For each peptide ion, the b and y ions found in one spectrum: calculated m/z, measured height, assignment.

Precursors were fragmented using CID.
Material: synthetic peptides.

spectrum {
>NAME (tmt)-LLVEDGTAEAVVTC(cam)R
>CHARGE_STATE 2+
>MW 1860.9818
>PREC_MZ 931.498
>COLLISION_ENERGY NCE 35
	mass=1687.877;height=8 <b14>
	mass=1527.847;height=3 <b13>
	mass=1519.742;height=32 <y14>
	mass=1426.799;height=10 <b12>
	mass=1406.658;height=30 <y13>
	mass=1327.731;height=12 <b11>
	mass=1307.590;height=37 <y12>
	mass=1228.662;height=11 <b10>
	mass=1178.547;height=24 <y11>
	mass=1157.625;height=19 <b9>
	mass=1063.520;height=100 <y10>
	mass=1028.583;height=7 <b8>
	mass=1006.499;height=4 <y9>
	mass=957.545;height=8 <b7>
	mass=905.451;height=11 <y8>
	mass=856.498;height=9 <b6>
	mass=834.414;height=8 <y7>
	mass=799.476;height=98 <b5>
	mass=760.375;height=1 <y14 2+>
	mass=705.371;height=23 <y6>
	mass=703.833;height=28 <y13 2+>
	mass=684.449;height=19 <b4>
	mass=634.334;height=7 <y5>
	mass=589.777;height=1 <y11 2+>
	mass=555.407;height=23 <b3>
	mass=535.266;height=7 <y4>
	mass=532.264;height=1 <y10 2+>
	mass=503.753;height=11 <y9 2+>
	mass=456.338;height=36 <b2>
	mass=436.197;height=7 <y3>
	mass=343.254;height=26 <b1>
	mass=335.150;height=1 <y2>
}

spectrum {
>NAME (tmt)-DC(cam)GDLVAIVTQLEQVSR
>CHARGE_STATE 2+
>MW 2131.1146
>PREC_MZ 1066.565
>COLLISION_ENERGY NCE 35
	mass=1958.010;height=7 <b16>
	mass=1787.932;height=12 <y16>
	mass=1771.910;height=5 <b14>
	mass=1643.851;height=10 <b13>
	mass=1627.901;height=12 <y15>
	mass=1570.880;height=2 <y14>
	mass=1514.809;height=5 <b12>
	mass=1455.853;height=74 <y13>
	mass=1401.724;height=7 <b11>
	mass=1342.769;height=29 <y12>
	mass=1273.666;height=12 <b10>
	mass=1243.700;height=48 <y11>
	mass=1172.618;height=50 <b9>
	mass=1073.550;height=17 <b8>
	mass=1059.579;height=21 <y9>
	mass=960.466;height=81 <b7>
	mass=894.470;height=10 <y16 2+>
	mass=889.429;height=48 <b6>
	mass=859.463;height=7 <y7>
	mass=814.454;height=5 <y15 2+>
	mass=790.360;height=36 <b5>
	mass=731.405;height=14 <y6>
	mass=728.430;height=5 <y13 2+>
	mass=677.276;height=100 <b4>
	mass=671.888;height=2 <y12 2+>
	mass=618.321;height=10 <y5>
	mass=562.249;height=2 <b3>
	mass=505.228;height=5 <b2>
	mass=489.278;height=14 <y4>
	mass=345.197;height=7 <b1>
}

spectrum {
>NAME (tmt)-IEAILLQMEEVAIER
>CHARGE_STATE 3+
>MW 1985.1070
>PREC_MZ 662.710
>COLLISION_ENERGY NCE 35
	mass=1141.685;height=2 <b8>
	mass=1104.535;height=8 <y9>
	mass=1010.645;height=18 <b7>
	mass=976.477;height=26 <y8>
	mass=882.586;height=27 <b6>
	mass=845.436;height=41 <y7>
	mass=822.437;height=6 <y14 2+>
	mass=769.502;height=49 <b5>
	mass=757.916;height=4 <y13 2+>
	mass=722.397;height=8 <y12 2+>
	mass=716.394;height=29 <y6>
	mass=656.418;height=26 <b4>
	mass=609.313;height=24 <y10 2+>
	mass=587.351;height=39 <y5>
	mass=552.771;height=16 <y9 2+>
	mass=543.334;height=16 <b3>
	mass=488.742;height=37 <y8 2+>
	mass=488.283;height=71 <y4>
	mass=472.297;height=6 <b2>
	mass=417.246;height=100 <y3>
	mass=358.701;height=4 <y6 2+>
	mass=343.254;height=2 <b1>
	mass=304.162;height=31 <y2>
	mass=294.179;height=2 <y5 2+>
	mass=244.645;height=2 <y4 2+>
}